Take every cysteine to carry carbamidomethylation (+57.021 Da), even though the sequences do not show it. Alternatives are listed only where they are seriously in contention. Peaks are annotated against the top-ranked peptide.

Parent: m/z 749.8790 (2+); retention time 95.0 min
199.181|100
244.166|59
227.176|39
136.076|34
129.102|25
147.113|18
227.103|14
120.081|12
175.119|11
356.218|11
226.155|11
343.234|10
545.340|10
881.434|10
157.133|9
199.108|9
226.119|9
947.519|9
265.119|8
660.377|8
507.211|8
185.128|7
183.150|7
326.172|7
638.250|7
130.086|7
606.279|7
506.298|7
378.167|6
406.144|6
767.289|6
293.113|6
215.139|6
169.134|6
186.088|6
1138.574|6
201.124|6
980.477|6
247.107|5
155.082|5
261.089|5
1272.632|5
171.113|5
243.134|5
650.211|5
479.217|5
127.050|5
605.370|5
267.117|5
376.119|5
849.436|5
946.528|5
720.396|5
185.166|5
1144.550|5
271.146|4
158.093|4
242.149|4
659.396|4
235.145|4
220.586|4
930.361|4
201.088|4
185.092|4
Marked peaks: y1+ (147.113) | y2+ (244.166) | y3+ (343.234) | y4+ (506.298) | y5+ (605.370) | y6+ (720.396) | y7+ (849.436) | y8+ (980.477) | b2+ (227.176) | b3+ (356.218) | y1-H2O+ (129.102) | y1-NH3+ (130.086) | y2-H2O+ (226.155) | a2+ (199.181) | int IE-CO (215.139) | int IE (243.134) | int ME (261.089) | int EY-CO (265.119) | int EY (293.113) | int MED (376.119) | int DVY (378.167) | int EDVY (507.211) | imm Y (136.076)
Proposed sequence: LIEYMEDVYVPK
Certainty: firm
Mods: none
Molecular formula: C70H107N13O21S
Calculated mass: 1497.7425 Da
Share of listed intensity explained: 60%
Bonds covered: 10 of 11
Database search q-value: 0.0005
Residues whose order the peaks leave open: none

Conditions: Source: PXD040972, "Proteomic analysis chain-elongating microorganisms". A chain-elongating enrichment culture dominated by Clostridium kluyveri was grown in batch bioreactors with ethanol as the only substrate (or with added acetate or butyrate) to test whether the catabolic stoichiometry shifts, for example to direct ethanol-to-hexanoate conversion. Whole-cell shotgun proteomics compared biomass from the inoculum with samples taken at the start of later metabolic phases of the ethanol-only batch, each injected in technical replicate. Sample details: organism: Clostridium kluyveri-dominated enrichment culture; material: cell pellet; medium: mineral medium. The peptides result from digestion with trypsin. Which instrument and fragmentation? Q Exactive and HCD.